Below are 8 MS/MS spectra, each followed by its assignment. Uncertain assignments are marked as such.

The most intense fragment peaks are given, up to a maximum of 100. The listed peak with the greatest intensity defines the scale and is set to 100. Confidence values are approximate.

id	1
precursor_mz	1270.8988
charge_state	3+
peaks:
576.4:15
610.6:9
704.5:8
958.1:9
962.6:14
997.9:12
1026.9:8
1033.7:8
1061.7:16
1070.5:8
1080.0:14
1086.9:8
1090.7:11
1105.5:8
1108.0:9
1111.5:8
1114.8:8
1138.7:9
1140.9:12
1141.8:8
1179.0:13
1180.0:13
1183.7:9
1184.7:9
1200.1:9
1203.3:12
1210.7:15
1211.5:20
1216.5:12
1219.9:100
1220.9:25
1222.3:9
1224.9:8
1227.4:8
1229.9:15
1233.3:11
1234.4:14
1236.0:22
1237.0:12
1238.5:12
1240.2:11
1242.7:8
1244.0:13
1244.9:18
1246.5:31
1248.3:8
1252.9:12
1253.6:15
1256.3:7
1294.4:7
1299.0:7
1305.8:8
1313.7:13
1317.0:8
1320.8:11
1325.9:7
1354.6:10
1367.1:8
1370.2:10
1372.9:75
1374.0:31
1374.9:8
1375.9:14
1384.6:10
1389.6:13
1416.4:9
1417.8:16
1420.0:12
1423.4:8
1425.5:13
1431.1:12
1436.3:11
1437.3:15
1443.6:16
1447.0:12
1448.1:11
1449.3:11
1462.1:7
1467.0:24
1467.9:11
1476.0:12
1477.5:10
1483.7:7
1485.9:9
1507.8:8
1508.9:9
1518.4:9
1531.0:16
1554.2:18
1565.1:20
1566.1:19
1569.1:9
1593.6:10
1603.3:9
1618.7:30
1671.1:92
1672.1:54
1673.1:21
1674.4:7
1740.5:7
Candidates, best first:
1) ISGDDVSELHYQ[Deamidated]YYPPESQASAPDVVEEQPM[Oxidation]QQG - 0.55
2) ISGDDVSELHYQYYPPESQ[Deamidated]ASAPDVVEEQPM[Oxidation]QQG - 0.20
The doubt is over which residue is modified.
Annotation, assuming the first: y5 (576.4); y6 (704.5); y8 (962.6); y9 (1061.7); b22++ (1219.9); y22-H2O++ (1224.9); y12 (1372.9); y12 M+1 (1374.0); b25++ (1375.9); b26++ (1425.5); b13 (1508.9); y14 (1531.0); b29++ (1618.7); b31++ (1740.5)

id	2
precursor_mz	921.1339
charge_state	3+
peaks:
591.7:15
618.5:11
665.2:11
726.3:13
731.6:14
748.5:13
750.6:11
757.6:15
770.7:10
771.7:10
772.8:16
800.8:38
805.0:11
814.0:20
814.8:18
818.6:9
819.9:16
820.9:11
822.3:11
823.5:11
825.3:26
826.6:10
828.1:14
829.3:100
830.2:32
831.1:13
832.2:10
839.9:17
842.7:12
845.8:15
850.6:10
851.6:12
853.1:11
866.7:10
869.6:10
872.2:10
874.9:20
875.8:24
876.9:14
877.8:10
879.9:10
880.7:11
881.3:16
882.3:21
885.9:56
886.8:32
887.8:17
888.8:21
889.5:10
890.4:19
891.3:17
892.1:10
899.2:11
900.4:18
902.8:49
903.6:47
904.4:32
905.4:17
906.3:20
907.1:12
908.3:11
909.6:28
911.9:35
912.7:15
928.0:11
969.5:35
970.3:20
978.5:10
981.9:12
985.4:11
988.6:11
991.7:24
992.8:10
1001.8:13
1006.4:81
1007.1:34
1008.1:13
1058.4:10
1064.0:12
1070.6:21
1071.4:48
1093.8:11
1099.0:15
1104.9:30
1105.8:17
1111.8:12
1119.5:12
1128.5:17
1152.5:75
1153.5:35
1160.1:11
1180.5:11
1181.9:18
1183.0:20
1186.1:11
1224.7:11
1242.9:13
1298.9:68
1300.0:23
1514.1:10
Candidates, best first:
1) ATDGLYEGIAIGGDVFPGSTLSDHVLR picked at isotope +1 - 0.60
Annotation: y6 (726.3); y15++ (800.8); y16++ (829.3); y17++ (885.9); y20++ (1006.4); y21++ (1070.6); y22++ (1152.5)

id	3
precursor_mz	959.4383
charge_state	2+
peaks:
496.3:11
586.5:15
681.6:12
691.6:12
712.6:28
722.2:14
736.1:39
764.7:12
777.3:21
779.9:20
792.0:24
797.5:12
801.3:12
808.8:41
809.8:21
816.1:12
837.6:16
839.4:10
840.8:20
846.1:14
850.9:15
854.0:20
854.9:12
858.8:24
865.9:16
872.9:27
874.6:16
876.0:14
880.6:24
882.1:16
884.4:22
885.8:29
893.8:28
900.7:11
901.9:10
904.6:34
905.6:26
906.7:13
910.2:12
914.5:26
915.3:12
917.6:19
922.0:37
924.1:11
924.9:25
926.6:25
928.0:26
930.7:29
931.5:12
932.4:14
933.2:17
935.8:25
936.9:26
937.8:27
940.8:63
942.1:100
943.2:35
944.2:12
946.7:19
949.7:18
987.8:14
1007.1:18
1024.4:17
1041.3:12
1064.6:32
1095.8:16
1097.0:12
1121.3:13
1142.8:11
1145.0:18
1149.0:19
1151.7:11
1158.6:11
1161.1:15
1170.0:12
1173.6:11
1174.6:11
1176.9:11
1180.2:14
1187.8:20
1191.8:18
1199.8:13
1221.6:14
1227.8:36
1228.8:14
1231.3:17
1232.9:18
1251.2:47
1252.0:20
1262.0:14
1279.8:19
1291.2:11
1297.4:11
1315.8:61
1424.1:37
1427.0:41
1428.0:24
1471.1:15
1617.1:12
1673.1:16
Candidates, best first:
1) FW[Dioxidation]EPVYEDSM[Oxidation]NLIAR - 0.35
Annotation: y5 (586.5); b5 (691.6); y13++ (777.3); y8 (935.8); y9 (1064.6); y10 (1227.8); y10 M+1 (1228.8); y12 (1424.1); b13 (1673.1)

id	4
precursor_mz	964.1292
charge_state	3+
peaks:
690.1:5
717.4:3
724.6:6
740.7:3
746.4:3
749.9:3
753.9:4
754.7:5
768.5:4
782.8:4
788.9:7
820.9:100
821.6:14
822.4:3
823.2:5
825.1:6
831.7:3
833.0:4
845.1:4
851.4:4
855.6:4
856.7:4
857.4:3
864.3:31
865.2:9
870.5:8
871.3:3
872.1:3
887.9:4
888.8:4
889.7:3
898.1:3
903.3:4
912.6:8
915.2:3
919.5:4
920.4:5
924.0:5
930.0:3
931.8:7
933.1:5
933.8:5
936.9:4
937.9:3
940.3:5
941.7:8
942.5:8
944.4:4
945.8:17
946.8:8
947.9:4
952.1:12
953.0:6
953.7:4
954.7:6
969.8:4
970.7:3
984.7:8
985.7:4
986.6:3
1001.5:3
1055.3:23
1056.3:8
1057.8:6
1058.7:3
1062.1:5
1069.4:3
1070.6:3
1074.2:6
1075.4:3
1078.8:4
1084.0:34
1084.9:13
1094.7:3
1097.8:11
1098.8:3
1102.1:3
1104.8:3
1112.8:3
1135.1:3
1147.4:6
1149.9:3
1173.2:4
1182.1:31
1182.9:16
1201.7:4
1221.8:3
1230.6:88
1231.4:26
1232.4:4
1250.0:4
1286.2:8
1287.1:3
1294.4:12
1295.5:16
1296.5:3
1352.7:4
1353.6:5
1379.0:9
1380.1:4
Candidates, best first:
1) WDEPPVGPFGTAEKPAIIESWYDER picked at isotope +1 - 0.35
Annotation: b6 (724.6); y5 (768.5); y22+++ (820.9); y6 (855.6); y7 (984.7); y7 M+1 (985.7); y18++ (1055.3); y19++ (1084.0); y8 (1097.8); y8 M+1 (1098.8); y21++ (1182.1); y11 (1379.0); y11 M+1 (1380.1)

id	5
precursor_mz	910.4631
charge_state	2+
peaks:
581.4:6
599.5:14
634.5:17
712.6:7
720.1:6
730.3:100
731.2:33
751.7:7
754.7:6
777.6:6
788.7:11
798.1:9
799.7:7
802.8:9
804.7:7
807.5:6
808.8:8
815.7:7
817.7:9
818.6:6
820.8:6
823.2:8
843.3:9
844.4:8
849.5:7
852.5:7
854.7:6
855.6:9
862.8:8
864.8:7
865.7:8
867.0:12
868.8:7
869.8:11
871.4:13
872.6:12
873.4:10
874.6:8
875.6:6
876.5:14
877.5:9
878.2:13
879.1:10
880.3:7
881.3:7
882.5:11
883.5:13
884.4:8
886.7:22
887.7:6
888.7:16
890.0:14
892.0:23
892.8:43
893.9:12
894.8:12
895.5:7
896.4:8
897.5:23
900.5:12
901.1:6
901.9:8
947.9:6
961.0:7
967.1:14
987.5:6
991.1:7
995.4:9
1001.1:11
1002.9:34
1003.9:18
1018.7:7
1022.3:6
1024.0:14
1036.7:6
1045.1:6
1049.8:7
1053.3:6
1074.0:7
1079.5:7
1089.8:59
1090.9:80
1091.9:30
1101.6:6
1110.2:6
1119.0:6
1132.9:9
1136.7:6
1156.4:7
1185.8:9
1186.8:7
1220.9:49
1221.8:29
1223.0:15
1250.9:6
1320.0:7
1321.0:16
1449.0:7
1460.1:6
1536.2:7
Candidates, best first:
1) SPVSEVMSSPAITLSADK picked at isotope +1 - 0.75
Annotation: b6-H2O (581.4); b6 (599.5); y6 (634.5); b7-H2O (712.6); b7 (730.3); b7 M+1 (731.2); b8-H2O (799.7); b8 (817.7); b9-H2O (886.7); b9-H2O M+1 (887.7); y10 (1002.9); y10 M+1 (1003.9); y11 (1089.8); b12 (1185.8); b12 M+1 (1186.8); y12 (1220.9); y12 M+1 (1221.8); y13 (1320.0); y14 (1449.0)

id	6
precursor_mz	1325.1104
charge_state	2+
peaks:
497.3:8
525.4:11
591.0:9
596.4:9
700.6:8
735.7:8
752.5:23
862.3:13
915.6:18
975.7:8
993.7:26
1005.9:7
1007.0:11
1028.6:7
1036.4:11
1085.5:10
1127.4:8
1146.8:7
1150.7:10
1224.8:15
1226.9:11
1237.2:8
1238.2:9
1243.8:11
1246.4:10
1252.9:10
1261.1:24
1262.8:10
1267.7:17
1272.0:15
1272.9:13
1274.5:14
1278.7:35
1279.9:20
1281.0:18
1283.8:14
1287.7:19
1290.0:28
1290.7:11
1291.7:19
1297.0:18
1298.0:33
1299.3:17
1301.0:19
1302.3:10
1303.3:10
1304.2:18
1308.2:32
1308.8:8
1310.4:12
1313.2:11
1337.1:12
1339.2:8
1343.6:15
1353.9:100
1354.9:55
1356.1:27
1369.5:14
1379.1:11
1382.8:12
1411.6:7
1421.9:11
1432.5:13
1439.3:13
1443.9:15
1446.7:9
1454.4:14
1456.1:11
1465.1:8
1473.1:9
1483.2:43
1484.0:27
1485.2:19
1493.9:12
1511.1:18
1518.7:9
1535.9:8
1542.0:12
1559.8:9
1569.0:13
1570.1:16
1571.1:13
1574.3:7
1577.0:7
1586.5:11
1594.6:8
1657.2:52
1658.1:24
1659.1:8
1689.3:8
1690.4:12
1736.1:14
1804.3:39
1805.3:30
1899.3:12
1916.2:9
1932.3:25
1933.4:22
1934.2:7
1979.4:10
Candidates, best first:
1) N[Deamidated]GNSSASVQFSSEPNNLYNLNTYK - 0.75
2) NGN[Deamidated]SSASVQFSSEPNNLYNLNTYK - 0.05
The doubt is over which residue is modified.
Annotation, assuming the first: y4 (525.4); b8-H2O (700.6); y6-NH3 (735.7); y6 (752.5); y7 (915.6); b10-H2O (975.7); b10 (993.7); y8 (1028.6); b12-NH3 (1150.7); b13 (1297.0); y11 (1353.9); y11 M+1 (1354.9); y12-H2O (1465.1); y12 (1483.2); y12 M+1 (1484.0); y13 (1570.1); y13 M+1 (1571.1); y14 (1657.2); y14 M+1 (1658.1); y15 (1804.3); y15 M+1 (1805.3); y16 (1932.3); y16 M+1 (1933.4)

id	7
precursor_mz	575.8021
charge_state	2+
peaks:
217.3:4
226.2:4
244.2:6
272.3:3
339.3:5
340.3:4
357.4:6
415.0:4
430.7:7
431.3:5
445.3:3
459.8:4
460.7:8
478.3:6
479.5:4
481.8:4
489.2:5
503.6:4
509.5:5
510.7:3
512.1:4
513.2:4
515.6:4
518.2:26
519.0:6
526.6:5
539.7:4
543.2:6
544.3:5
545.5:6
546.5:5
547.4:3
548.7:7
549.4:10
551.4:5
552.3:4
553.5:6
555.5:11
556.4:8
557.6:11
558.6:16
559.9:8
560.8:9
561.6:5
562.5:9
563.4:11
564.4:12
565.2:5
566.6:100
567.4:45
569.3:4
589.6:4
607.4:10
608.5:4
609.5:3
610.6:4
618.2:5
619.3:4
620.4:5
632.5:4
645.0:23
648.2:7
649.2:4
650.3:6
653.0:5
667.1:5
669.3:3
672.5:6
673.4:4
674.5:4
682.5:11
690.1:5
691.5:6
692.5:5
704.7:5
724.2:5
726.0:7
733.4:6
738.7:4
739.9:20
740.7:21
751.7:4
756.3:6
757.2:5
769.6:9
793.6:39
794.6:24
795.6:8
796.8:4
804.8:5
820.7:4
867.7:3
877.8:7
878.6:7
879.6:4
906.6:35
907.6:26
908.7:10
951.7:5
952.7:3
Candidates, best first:
1) DKLWEFSPK picked at isotope +1 - 0.98
Annotation: b3-H2O (339.3); b3 (357.4); y4 (478.3); y8++ (518.2); p-H2O++ (566.6); y5 (607.4); y5 M+1 (608.5); b5 (672.5); y6 (793.6); y6 M+1 (794.6); y7 (906.6); y7 M+1 (907.6)

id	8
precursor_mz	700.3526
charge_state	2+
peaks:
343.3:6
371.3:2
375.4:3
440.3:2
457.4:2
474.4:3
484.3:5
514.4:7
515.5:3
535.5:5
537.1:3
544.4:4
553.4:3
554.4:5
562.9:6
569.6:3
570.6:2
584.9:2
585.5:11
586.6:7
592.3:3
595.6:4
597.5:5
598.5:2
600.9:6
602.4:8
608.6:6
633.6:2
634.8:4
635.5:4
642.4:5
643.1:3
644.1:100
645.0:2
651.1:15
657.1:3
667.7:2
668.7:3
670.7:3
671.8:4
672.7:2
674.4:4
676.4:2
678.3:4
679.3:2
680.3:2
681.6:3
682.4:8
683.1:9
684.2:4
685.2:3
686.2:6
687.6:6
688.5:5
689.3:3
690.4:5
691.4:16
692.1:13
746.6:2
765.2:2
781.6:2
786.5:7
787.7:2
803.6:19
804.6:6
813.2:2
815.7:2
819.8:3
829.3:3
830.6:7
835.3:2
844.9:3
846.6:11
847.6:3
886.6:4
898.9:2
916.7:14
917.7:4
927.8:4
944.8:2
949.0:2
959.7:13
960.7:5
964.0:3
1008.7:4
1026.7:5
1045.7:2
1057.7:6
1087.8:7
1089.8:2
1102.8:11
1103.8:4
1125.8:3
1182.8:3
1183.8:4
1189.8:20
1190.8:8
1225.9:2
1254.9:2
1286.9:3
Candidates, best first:
1) IPSGEIW[Dioxidation]AGNPAR - 0.90
Annotation: y4 (457.4); y5 (514.4); y6 (585.5); b6 (597.5); b6 M+1 (598.5); y12++ (644.1); p-H2O++ (691.4); y7-NH3 (786.5); y7-NH3 M+1 (787.7); y7 (803.6); y7 M+1 (804.6); b8 (886.6); y8 (916.7); y8 M+1 (917.7); y9 (1045.7); b10 (1057.7); y10 (1102.8); y10 M+1 (1103.8); y11 (1189.8); y11 M+1 (1190.8); b12 (1225.9); y12 (1286.9)

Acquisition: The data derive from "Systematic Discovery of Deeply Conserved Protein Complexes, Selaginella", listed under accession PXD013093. Material from Selaginella moellendorffii was analysed. Digestion protease: trypsin. Recorded on Orbitrap Fusion Lumos. Fragment tolerance: 0.5 m/z.